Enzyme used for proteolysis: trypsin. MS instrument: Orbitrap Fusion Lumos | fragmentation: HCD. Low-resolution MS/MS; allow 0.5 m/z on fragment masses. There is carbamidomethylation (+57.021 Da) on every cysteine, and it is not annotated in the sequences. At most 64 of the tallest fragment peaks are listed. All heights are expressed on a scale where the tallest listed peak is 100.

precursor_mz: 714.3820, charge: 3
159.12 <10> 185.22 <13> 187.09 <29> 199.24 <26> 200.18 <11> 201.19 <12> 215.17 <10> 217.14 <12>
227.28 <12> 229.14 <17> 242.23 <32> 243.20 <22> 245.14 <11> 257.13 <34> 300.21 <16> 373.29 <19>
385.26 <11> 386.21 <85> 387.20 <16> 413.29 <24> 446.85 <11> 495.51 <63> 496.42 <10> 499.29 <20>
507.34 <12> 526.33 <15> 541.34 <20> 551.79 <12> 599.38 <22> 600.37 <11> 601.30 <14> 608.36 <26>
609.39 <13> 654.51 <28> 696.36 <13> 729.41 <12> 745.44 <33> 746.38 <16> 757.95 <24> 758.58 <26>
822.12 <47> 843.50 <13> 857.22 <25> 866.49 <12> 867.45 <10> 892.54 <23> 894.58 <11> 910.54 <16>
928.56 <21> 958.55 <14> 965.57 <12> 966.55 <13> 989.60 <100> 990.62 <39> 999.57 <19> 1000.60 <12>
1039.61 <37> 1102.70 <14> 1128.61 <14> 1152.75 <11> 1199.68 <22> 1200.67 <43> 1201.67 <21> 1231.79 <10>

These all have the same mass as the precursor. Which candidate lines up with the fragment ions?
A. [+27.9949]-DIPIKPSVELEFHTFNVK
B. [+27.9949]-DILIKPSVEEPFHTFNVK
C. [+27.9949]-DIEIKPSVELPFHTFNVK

Option C: [+27.9949]-DIEIKPSVELPFHTFNVK.

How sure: probable
Identified fragments:
989.60 → y8
386.21 → b3
495.51 → y8++
822.12 → y14++
990.62 → y8 13C
1039.61 → b9
257.13 → b2
745.44 → y6
608.36 → y5
757.95 → y13++
892.54 → y7
599.38 → a5
499.29 → b4
999.57 → y17++
373.29 → y6++
229.14 → a2
910.54 → b8
387.20 → b3 13C
746.38 → y6 13C
1102.70 → y9
507.34 → y4
551.79 → y9++
446.85 → y7++ or b8-H2O++
1152.75 → b10
1231.79 → y10